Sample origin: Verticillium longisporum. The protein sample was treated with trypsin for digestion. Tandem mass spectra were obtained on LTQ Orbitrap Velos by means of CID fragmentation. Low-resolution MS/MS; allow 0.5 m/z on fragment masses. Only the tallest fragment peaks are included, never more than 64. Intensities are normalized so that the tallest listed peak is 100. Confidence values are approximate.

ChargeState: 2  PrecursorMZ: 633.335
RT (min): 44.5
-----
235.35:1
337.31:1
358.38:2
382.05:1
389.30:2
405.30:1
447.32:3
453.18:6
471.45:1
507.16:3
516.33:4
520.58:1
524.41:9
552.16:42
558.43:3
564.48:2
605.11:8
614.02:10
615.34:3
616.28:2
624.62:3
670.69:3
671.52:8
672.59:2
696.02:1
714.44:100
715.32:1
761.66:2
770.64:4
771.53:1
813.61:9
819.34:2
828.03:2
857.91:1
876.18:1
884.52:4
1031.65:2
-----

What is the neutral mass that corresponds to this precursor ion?
Multiplying (m/z − 1.00728) by 2 gives a neutral mass of 1264.655 Da.

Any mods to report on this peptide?
Nope.

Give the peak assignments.
714.44 y8
552.16 b5 or y12²⁺
813.61 y9
524.41 a5
453.18 b4
884.52 y10
516.33 y11²⁺
447.32 y5
624.62 prec-H2O²⁺
715.32 y8 M+1

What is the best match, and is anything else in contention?
YAFAVPGLGGSAR
Conf.: confident

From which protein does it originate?
Beta-glucuronidase C-terminal domain-containing protein (BN1708_001542, A0A0G4MYH6), residues 503 to 515 (not unique: other genes encoding it, 2).

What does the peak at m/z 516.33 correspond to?
At m/z 516.33 the ion is y11²⁺, which denotes the last 11 residues (FAVPGLGGSAR), charge 2+.